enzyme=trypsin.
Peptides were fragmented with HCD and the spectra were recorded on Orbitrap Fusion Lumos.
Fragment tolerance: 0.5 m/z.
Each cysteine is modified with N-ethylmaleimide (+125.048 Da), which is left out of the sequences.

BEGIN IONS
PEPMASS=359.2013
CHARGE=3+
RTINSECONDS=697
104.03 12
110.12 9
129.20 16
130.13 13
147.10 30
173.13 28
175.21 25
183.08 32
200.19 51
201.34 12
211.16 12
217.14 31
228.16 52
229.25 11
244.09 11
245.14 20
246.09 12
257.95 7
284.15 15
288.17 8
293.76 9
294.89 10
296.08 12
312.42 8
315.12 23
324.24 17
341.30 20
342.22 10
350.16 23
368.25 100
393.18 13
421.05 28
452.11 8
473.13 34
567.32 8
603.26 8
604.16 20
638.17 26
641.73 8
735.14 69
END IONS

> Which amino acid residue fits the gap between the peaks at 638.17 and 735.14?
Gap: 96.97 | Match: proline (P) | Residue mass: 97.05

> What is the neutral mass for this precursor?
1074.582 Da, obtained as 3 × (m/z − 1.00728).

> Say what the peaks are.
147.10 is y1 +K; 315.12 is y3 +PA; 452.11 is y4 +H; 567.32 is y5 +D; 284.15 is y5++; 638.17 is y6 +A; 735.14 is y7 +P; 368.25 is y7++; 228.16 is b2 +LN; 341.30 is b3 +I; 211.16 is b2-NH3; 324.24 is b3-NH3; 200.19 is a2 or y2-H2O; 110.12 is immonium H

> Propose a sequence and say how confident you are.
LNIPADHPAK
Confidence: 99%

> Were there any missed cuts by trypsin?
Missed cleavages: none.

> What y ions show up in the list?
y1, y3, y4, y5, y6 and y7.